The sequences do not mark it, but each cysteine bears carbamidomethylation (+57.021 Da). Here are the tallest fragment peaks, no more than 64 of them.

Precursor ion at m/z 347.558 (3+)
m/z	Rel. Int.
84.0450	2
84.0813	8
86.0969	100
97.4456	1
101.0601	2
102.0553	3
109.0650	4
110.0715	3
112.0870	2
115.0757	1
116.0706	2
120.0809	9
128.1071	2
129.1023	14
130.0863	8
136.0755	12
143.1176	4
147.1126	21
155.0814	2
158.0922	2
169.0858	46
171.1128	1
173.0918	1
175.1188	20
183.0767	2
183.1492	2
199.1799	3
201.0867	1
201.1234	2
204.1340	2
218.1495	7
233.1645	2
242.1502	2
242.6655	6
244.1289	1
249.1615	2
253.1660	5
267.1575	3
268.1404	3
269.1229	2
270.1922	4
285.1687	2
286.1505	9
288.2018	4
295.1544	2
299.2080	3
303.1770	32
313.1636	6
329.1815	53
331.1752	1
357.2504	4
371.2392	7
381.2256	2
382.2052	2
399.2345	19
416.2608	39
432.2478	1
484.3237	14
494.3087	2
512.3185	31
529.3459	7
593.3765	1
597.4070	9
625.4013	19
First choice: LRELLIQR
Est. probability: 0.99
Modifications: none; Calculated mass: 1039.6502 Da; Share of listed intensity explained: 57%; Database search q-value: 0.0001; From protein: Coronin-2A (Coro2a, Q8C0P5); Measured neutral mass: 1039.652 Da; Order not fixed by the main ion series: L1-R2
Fragment ions: 86.10 is Imm-L/I, 416.26 is y3, 303.18 is y2, 512.32 is b4, 175.12 is y1, 399.23 is b3, 625.40 is b5, 484.32 is a4, 286.15 is y2-NH3, 597.41 is a5, 371.24 is a3, 529.35 is y4, 253.17 is b2-NH3, 270.19 is b2, 102.06 is Imm-E, 285.17 is y2-H2O, 158.09 is y1-NH3, 382.21 is b3-NH3, 381.23 is b3-H2O, 242.15 is IQ internal, 84.05 is Imm-E-H2O, 112.09 is Imm-R-NH3, 494.31 is b4-H2O

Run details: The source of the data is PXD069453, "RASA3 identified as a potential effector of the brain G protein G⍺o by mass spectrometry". The sample was sourced from Mus musculus. The sample: material: whole brain lysate immunoprecipitate; treatment: anti-Gαo IP, GTPγS; dose: 100 µM nucleotide; extract: gel plug in-gel tryptic digest. Proteins were digested with trypsin. Peptides were fragmented with HCD and the spectra were recorded on Q Exactive Plus.